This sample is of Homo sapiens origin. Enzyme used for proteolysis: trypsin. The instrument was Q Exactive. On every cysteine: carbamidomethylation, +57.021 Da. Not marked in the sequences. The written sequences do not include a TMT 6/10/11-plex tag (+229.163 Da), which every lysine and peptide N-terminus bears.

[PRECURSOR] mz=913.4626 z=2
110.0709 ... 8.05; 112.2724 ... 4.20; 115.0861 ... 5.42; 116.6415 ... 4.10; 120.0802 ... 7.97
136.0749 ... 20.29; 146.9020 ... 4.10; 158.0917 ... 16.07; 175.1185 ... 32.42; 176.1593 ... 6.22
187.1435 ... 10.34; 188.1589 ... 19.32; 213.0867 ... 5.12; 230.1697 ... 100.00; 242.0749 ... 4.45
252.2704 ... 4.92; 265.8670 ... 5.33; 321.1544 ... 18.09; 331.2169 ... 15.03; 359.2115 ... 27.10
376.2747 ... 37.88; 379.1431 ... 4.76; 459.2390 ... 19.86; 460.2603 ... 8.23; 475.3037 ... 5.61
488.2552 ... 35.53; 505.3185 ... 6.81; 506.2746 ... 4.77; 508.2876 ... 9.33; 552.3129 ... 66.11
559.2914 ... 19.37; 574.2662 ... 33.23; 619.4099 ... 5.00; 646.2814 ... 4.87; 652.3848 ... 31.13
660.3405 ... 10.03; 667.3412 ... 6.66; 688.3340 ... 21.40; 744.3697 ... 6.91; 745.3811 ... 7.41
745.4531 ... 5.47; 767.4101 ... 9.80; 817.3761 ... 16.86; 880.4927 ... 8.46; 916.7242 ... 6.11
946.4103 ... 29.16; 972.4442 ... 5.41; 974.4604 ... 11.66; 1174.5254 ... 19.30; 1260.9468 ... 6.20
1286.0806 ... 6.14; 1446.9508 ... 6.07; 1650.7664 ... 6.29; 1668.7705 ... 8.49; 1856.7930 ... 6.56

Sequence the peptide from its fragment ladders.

Precursor: m/z 913.4626; charge: 2+; neutral mass: 1824.911 Da.

y ladder (C-terminus first), start = water + proton (19.018):
y1 376.2747: +357.2569 = K(+229.16)
y2 505.3185: +129.0438 = E
y3 652.3848: +147.0663 = F
y4 767.4101: +115.0253 = D
y5 880.4927: +113.0826 = L/I
Subtracting the last y ion from MH+: 945.43 = a gap that this step does not resolve

We read the b series from the N-terminus, starting from a proton (1.007):
b1 359.2115: +358.2042 = E with the terminal +229.16
b2 488.2552: +129.0437 = E
b3 559.2914: +71.0362 = A
b4 688.3340: +129.0426 = E
b5 817.3761: +129.0421 = E
b6 946.4103: +129.0342 = E
b8 1174.5254: +228.1151 = a gap that could be D + L/I, or E + V
The gap from the last b ion to the whole peptide (MH+, less water) is 633.38, which corresponds to a gap that this step does not resolve

Answer: the peptide is EEAEEEIDFEK, with calculated mass 1824.903 Da. The ladders do not distinguish L from I.

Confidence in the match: very high
Peak annotations: 230.1697 is tag ion, 376.2747 is y1, 488.2552 is b2, 652.3848 is y3, 946.4103 is b6, 359.2115 is b1, 688.3340 is b4, 559.2914 is b3, 1174.5254 is b8, 817.3761 is b5, 331.2169 is a1, 660.3405 is a4, 767.4101 is y4, 880.4927 is y5, 460.2603 is a2, 120.0802 is Imm-F, 505.3185 is y2